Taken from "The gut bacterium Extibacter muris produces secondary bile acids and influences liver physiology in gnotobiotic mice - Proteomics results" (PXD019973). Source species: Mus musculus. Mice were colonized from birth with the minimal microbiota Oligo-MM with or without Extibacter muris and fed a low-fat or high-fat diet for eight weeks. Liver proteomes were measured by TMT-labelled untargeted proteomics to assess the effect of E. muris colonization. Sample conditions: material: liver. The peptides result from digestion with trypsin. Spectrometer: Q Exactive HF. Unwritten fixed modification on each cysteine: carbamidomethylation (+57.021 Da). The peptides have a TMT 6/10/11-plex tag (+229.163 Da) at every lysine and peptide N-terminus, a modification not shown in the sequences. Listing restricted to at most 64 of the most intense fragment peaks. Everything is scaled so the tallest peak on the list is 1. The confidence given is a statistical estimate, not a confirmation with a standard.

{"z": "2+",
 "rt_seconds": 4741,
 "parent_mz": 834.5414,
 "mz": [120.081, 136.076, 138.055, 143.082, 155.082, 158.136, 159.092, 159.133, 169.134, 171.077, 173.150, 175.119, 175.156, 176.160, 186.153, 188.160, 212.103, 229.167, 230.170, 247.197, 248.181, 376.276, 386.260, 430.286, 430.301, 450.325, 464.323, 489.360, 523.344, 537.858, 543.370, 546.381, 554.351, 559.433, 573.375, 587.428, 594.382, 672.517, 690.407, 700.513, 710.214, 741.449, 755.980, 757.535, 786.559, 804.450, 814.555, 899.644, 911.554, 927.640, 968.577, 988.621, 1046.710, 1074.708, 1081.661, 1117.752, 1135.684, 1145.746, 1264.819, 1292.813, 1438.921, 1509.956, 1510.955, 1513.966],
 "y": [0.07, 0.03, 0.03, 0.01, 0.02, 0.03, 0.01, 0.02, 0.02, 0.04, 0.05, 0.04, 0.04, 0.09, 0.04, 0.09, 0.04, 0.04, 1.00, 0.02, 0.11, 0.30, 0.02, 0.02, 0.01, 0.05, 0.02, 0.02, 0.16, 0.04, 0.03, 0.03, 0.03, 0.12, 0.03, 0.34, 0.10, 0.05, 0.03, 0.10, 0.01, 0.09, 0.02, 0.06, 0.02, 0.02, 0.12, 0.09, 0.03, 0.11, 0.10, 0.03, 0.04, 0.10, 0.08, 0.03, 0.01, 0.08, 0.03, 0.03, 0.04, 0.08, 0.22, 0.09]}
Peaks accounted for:
* 376.28 = y1 +K
* 523.34 = y2 +F
* 594.38 = y3 +A
* 741.45 = y4 +F
* 911.55 = y6 +GI
* 968.58 = y7 +G
* 1081.66 = y8 +I
* 587.43 = b1 +K
* 700.51 = b2 +I
* 757.54 = b3 +G
* 814.56 = b4 +G
* 927.64 = b5 +I
* 464.32 = b5^2+
* 1074.71 = b6 +F
* 537.86 = b6^2+
* 1145.75 = b7 +A
* 573.38 = b7^2+
* 1292.81 = b8 +F
* 559.43 = a1
* 672.52 = a2
* 786.56 = a4
* 899.64 = a5
* 1046.71 = a6
* 1117.75 = a7
* 1264.82 = a8
* 120.08 = imm F
* 230.17 = tag ion
Assignment: KIGGIFAFK [secure, 99%]
Calculated monoisotopic mass: 1667.0743 Da
Error: -3.6 ppm
Intensity explained: 68%
Cleavages seen: 8 of 8
Organism: Mus musculus
Observed mass: 1667.068 Da
Order not shown by the fragments: none